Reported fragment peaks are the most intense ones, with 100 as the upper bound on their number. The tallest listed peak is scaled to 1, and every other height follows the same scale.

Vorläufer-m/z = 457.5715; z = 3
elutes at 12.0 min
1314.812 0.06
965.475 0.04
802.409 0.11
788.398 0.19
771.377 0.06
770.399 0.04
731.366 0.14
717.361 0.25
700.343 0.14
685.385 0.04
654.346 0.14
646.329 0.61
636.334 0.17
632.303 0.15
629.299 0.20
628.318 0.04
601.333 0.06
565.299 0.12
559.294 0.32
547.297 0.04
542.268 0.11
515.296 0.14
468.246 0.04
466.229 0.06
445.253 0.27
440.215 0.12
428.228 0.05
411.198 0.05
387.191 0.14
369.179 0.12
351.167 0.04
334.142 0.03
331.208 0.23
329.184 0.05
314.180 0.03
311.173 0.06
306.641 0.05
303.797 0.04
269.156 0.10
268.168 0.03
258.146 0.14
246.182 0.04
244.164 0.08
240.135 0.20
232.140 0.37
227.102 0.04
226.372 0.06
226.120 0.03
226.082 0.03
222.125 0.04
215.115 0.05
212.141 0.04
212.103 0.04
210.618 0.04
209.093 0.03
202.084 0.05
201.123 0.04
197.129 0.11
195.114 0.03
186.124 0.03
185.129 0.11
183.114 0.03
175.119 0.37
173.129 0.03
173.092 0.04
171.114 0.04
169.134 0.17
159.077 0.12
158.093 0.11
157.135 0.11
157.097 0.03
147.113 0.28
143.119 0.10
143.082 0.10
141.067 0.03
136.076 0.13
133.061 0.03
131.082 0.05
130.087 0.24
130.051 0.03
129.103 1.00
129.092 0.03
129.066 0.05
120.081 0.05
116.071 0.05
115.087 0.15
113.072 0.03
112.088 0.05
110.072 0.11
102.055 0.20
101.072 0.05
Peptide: EKEPVAASNNVGR (confidence 0.99)
PTMs: none
Chemical formula: C56H95N19O21
Precursor mass error: -1.7 ppm
Explained intensity: 68%
Precursor neutral mass: 1369.693 Da
Order taken from the database: E1-K2, P4-V5
Annotation:
m/z 102.06: a(1)
m/z 112.09: imm(R-NH3)
m/z 115.09: int. AA-CO
m/z 129.10: int. VG-CO
m/z 131.08: int. AS-CO
m/z 141.07: int. AS-H2O
m/z 143.08: int. AA
m/z 143.12: int. VA-CO
m/z 157.10: int. VG
m/z 158.09: y(1)-NH3
m/z 159.08: int. AS
m/z 169.13: int. PV-CO
m/z 171.11: int. VA
m/z 175.12: y(1)
m/z 197.13: int. PV
m/z 202.08: int. SN
m/z 209.09: int. EP-H2O
m/z 215.12: y(2)-NH3
m/z 227.10: int. EP
m/z 232.14: y(2)
m/z 240.14: b(2)-H2O
m/z 258.15: b(2)
m/z 268.17: int. PVA
m/z 314.18: y(3)-NH3
m/z 329.18: int. VAAS
m/z 331.21: y(3)
m/z 369.18: b(3)-H2O
m/z 387.19: b(3)
m/z 428.23: y(4)-NH3
m/z 445.25: y(4)
m/z 466.23: b(4)-H2O
m/z 542.27: y(5)-NH3
m/z 559.29: y(5)
m/z 565.30: b(5)-H2O
m/z 628.32: y(6)-H2O
m/z 629.30: y(6)-NH3
m/z 636.33: b(6)-H2O
m/z 646.33: y(6)
m/z 654.35: b(6)
m/z 700.34: y(7)-NH3
m/z 717.36: y(7)
m/z 770.40: y(8)-H2O
m/z 771.38: y(8)-NH3
m/z 788.40: y(8)

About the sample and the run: Experimental condition: organism: Anoplocephala perfoliata; material: excretory-secretory products (culture supernatant of adult worms); medium: supplemented DMEM; time: 5 h in vitro maintenance. Enzyme used for proteolysis: trypsin. For these measurements the instrument was Q Exactive HF.